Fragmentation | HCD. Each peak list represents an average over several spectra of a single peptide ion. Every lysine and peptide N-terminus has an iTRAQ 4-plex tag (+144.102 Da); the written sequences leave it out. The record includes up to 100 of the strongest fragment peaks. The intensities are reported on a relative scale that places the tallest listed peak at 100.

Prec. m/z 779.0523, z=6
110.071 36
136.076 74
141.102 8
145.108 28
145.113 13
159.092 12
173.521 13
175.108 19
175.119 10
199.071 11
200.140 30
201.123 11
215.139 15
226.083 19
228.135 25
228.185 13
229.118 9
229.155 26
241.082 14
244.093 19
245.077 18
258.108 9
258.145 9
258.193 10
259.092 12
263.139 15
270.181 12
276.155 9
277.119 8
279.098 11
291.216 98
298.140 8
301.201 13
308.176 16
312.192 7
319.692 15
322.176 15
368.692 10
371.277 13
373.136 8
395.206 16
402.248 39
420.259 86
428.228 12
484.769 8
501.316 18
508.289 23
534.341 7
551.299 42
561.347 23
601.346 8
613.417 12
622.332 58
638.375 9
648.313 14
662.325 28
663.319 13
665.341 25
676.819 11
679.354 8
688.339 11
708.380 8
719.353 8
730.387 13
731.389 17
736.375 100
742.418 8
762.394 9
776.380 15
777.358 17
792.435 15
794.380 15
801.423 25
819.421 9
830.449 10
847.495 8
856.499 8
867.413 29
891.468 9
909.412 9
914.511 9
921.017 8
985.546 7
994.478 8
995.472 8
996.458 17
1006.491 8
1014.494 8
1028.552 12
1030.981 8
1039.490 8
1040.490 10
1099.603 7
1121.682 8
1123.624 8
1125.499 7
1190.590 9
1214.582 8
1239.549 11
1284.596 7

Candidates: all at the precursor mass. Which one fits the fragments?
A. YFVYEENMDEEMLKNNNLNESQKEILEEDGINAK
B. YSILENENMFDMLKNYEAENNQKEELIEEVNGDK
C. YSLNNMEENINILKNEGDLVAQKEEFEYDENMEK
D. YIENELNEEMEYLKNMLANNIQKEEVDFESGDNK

YSLNNMEENINILKNEGDLVAQKEEFEYDENMEK, option C. How many b and y ions match? 2 for A, 4 for B, 18 for C and 2 for D.

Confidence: near certain, 99%
Identified fragments: 136.076 [imm Y], 145.108 [intact tag], 200.140 [int LN-CO], 201.123 [int SL], 226.083 [int EN-H2O], 228.135 [int LN], 229.118 [int DL], 241.082 [int EE-H2O], 244.093 [int EN], 245.077 [int DE], 259.092 [int EE], 276.155 [y3 2+], 277.119 [int EF], 279.098 [int YD], 291.216 [y1], 308.176 [b1], 373.136 [int EEN], 395.206 [b2], 402.248 [y2-H2O], 420.259 [y2], 508.289 [b3], 551.299 [y3], 601.346 [int AQKE], 613.417 [int NILK], 622.332 [b4], 648.313 [y4-NH3], 665.341 [y4], 708.380 [a5], 719.353 [b5-NH3], 736.375 [b5], 776.380 [y5-H2O], 777.358 [y5-NH3], 794.380 [y5], 867.413 [b6], 909.412 [y6], 996.458 [b7], 1030.981 [y14-NH3 2+], 1039.490 [y14 2+], 1125.499 [b8], 1190.590 [b18 2+], 1239.549 [b9]